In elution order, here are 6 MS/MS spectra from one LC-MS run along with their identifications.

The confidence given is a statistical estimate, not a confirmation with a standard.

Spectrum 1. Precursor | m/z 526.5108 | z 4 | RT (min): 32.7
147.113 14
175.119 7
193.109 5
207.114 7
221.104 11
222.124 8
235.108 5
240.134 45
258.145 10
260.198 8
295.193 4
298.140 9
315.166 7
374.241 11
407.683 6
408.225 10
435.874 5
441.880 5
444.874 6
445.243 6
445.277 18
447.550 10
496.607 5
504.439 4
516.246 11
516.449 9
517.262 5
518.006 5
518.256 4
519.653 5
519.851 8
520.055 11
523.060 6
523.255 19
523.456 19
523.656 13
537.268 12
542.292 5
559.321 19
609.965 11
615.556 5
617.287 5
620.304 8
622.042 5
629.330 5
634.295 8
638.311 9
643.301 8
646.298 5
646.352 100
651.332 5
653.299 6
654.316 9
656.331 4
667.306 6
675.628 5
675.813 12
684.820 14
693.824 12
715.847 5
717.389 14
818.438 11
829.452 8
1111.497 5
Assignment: EKPAETEEKENTASNANLK
Posterior probability: 0.99
Next best: none in contention
Molecular formula: C86H143N25O36
Precursor error: +0.6 ppm
Assigned peaks: 147.11: y1; 260.20: y2; 374.24: y3; 445.28: y4; 559.32: y5; 646.35: y6; 717.39: y7; 818.44: y8; 258.15: b2; 656.33: b6; 643.30: b11(2+); 693.82: b12(2+); 542.29: y5-17; 629.33: y6-17; 315.17: y6-17(2+); 715.85: y13-17(2+); 240.13: b2-18; 408.23: b4-18; 537.27: b5-18; 638.31: b6-18; 634.30: b11-18(2+); 684.82: b12-18(2+); 298.14: int PAE

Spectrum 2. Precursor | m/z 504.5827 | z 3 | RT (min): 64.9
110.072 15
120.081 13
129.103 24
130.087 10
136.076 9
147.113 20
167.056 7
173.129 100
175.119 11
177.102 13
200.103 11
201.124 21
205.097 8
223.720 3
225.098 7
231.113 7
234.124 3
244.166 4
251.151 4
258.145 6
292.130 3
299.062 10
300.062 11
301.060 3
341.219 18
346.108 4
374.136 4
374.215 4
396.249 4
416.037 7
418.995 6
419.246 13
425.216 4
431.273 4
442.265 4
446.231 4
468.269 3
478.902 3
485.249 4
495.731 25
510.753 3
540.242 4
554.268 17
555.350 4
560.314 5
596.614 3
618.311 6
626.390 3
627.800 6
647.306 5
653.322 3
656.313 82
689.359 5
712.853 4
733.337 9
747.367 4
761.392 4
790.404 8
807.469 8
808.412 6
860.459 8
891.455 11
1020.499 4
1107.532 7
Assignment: SLGFSETTEERQK
Posterior probability: 0.99
Next best: none in contention
Molecular formula: C63H102N18O25
Precursor error: -0.1 ppm
Protein match: Exocyst complex component 4 (Sec8, Q9VNH6)
Assigned peaks: 147.11: y1; 431.27: y3; 560.31: y4; 689.36: y5; 790.40: y6; 891.46: y7; 446.23: y7(2+); 1020.50: y8; 510.75: y8(2+); 1107.53: y9; 554.27: y9(2+); 627.80: y10(2+); 656.31: y11(2+); 712.85: y12(2+); 201.12: b2; 258.15: b3; 129.10: y1-18; 130.09: y1-17; 647.31: y11-18(2+); 173.13: a2; 177.10: int GF-28; 205.10: int GF; 292.13: int GFS; 120.08: imm. F
Another precursor seems to contribute: DGPNALTPPK (2+), giving 244.17: y2; 341.22: y3; 442.27: y4; 555.35: y5; 626.39: y6

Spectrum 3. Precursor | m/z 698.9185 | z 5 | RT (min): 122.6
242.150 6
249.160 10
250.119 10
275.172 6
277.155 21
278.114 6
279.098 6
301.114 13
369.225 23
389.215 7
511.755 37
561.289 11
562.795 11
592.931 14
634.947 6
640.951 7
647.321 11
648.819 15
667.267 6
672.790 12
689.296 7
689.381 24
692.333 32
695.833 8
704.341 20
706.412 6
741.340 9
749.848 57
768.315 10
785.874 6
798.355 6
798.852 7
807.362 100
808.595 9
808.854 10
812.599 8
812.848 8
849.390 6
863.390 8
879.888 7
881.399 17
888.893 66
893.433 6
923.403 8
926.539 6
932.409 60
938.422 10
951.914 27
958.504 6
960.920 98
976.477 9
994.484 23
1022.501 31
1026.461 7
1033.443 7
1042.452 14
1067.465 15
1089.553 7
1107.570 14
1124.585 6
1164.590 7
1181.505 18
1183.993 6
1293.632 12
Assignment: LLGDIHDETLGENYGSYDDSGDIHRAEENQK
Posterior probability: 0.99
Next best: none in contention
Molecular formula: C146H220N42O58
Precursor error: +0.1 ppm
Protein match: Kazachoc, isoform D (kcc, Q8MLQ5)
Assigned peaks: 275.17: y2; 389.22: y3; 1124.59: y9; 562.80: y9(2+); 648.82: y11(2+); 692.33: y12(2+); 749.85: y13(2+); 807.36: y14(2+); 888.89: y15(2+); 592.93: y15(3+); 932.41: y16(2+); 960.92: y17(2+); 640.95: y17(3+); 1042.45: y18(2+); 893.43: b8; 994.48: b9; 1107.57: b10; 1164.59: b11; 1293.63: b12; 647.32: b12(2+); 704.34: b13(2+); 785.87: b14(2+); 1183.99: b22(2+); 741.34: y13-17(2+); 798.36: y14-18(2+); 798.85: y14-17(2+); 879.89: y15-18(2+); 923.40: y16-18(2+); 951.91: y17-18(2+); 1033.44: y18-18(2+); 976.48: b9-18; 1089.55: b10-18; 695.83: b13-17(2+); 849.39: b16-17(2+); 250.12: int NY-28; 278.11: int NY; 279.10: int YD; 301.11: int GEN

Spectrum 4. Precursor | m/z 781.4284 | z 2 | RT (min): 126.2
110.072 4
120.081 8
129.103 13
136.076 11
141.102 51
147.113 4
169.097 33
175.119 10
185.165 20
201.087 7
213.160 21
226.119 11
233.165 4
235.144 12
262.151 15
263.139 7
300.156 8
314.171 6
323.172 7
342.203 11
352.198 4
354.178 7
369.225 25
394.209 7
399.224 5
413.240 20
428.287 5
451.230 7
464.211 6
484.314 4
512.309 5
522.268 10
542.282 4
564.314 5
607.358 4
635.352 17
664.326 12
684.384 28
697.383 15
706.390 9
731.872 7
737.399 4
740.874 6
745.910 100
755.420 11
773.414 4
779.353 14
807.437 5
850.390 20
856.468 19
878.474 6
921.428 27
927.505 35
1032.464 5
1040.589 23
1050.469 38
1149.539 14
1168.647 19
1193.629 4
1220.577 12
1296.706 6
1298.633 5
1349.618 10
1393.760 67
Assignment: APPQQLATAPFAPPR
Posterior probability: 0.99
Next best: none in contention
Molecular formula: C72H112N20O19
Precursor error: +0.6 ppm
Assigned peaks: 175.12: y1; 369.23: y3; 684.38: y6; 755.42: y7; 856.47: y8; 927.51: y9; 1040.59: y10; 1168.65: y11; 1296.71: y12; 1393.76: y13; 697.38: y13(2+); 745.91: y14(2+); 169.10: b2; 394.21: b4; 522.27: b5; 635.35: b6; 706.39: b7; 807.44: b8; 878.47: b9; 1193.63: b12; 352.20: y3-17; 737.40: y14-17(2+); 141.10: a2; 607.36: a6; 226.12: int PQ; 323.17: int PPQ; 354.18: int PQQ; 451.23: int PPQQ; 564.31: int PPQQL; 120.08: imm. F
Another precursor seems to contribute: VLEAVEAADSISDSR (2+), giving 213.16: b2; 262.15: y2; 342.20: b3; 413.24: b4; 464.21: y4; 512.31: b5; 664.33: y6; 779.35: y7; 850.39: y8; 921.43: y9; 1050.47: y10; 1149.54: y11; 1220.58: y12; 1349.62: y13

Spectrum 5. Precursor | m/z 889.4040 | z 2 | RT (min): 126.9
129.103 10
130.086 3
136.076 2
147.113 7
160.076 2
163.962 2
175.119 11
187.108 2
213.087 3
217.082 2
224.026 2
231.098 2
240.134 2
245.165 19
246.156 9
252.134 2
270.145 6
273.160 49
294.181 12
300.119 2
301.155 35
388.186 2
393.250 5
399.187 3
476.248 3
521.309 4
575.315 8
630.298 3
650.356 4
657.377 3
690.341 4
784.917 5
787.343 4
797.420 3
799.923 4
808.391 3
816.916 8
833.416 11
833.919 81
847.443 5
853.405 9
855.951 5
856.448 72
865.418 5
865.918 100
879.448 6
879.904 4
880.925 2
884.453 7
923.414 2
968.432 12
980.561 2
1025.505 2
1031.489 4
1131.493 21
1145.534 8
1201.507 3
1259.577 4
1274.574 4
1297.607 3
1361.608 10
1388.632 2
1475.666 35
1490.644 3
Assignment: VSTESENM(+15.99)SFEQVFK
Posterior probability: 0.90
Next best: none in contention
Molecular formula: C76H116N18O29S
Precursor error: +3.3 ppm
Protein match: Nucleolar pre-ribosomal-associated protein 1 (Dmel\CG12499, Q9VD07)
Assigned peaks: 147.11: y1; 294.18: y2; 393.25: y3; 521.31: y4; 650.36: y5; 797.42: y6; 884.45: y7; 1031.49: y8; 1145.53: y9; 1274.57: y10; 1361.61: y11; 1490.64: y12; 187.11: b2; 129.10: y1-18; 130.09: y1-17; 1297.61: y11-64; 787.34: y13-18(2+); 270.15: b3-18; 399.19: b4-18

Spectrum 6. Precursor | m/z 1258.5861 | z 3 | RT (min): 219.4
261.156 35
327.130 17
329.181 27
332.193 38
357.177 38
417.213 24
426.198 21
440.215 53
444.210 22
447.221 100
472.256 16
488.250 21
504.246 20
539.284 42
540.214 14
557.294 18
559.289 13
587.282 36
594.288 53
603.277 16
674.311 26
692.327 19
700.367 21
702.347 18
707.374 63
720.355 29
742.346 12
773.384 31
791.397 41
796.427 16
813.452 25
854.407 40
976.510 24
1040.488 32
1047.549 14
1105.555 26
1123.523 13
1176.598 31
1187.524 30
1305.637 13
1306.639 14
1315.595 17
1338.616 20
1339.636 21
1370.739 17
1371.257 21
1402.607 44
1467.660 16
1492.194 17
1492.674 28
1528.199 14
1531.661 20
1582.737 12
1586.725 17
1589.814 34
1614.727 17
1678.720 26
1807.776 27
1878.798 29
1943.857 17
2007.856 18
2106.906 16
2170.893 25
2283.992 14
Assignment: AADVSIYAPIFNDLLYEAEFESQM(+15.99)WM(+15.99)LFDANK
Posterior probability: 0.99
Next best: none in contention
Molecular formula: C173H249N37O54S2
Precursor error: +1.3 ppm
Protein match: Tripeptidyl-peptidase 2 (TppII, Q9V6K1)
Assigned peaks: 261.16: y2; 332.19: y3; 447.22: y4; 594.29: y5; 707.37: y6; 854.41: y7; 1040.49: y8; 1187.52: y9; 1315.60: y10; 1402.61: y11; 1531.66: y12; 1678.72: y13; 1807.78: y14; 1878.80: y15; 2007.86: y16; 2170.89: y17; 2283.99: y18; 1492.19: y24(2+); 357.18: b4; 444.21: b5; 557.29: b6; 720.36: b7; 791.40: b8; 1123.52: y9-64; 1338.62: y11-64; 1467.66: y12-64; 1614.73: y13-64; 1943.86: y16-64; 2106.91: y17-64; 426.20: b5-18; 539.28: b6-18; 702.35: b7-18; 773.38: b8-18; 329.18: a4; 472.26: int PIFN; 587.28: int PIFND; 700.37: int PIFNDL

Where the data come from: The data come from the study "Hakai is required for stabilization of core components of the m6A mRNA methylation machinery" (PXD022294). The biological source of the sample is Drosophila melanogaster. Sample details: strain: S2R+; material: cells; genotype: control knockdown (lacZ dsRNA). The protease here was trypsin. Acquired on Q Exactive Plus with HCD.